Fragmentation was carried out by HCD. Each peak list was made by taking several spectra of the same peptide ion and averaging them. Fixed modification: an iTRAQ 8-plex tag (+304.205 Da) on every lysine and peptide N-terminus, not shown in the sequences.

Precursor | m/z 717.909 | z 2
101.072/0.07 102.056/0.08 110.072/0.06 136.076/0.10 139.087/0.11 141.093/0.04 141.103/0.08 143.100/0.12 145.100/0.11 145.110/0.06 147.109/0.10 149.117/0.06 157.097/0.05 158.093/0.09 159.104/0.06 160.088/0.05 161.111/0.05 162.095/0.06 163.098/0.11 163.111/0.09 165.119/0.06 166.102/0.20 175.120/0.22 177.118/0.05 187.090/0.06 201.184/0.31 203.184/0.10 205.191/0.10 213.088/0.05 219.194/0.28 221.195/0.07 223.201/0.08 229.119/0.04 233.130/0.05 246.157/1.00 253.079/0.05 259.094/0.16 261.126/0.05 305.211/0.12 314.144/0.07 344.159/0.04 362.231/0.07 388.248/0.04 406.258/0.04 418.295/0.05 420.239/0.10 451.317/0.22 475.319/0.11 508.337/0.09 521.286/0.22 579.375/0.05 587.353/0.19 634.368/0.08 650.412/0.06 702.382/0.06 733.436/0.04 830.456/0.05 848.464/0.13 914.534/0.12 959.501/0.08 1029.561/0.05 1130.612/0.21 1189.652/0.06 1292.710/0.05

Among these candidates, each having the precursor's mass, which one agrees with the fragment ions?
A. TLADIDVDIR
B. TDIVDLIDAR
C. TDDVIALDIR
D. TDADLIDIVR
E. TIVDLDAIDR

B (TDIVDLIDAR).

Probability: 99%
Annotated peaks:
175.120	y1 +R
246.157	y2 +A
587.353	y5 +LID
702.382	y6 +D
914.534	y8 +IV
1029.561	y9 +D
406.258	b1 +T
521.286	b2 +D
634.368	b3 +I
733.436	b4 +V
848.464	b5 +D
1189.652	b8 +LID
158.093	y1-NH3
344.159	y3-NH3
830.456	b5-H2O
305.211	whole tag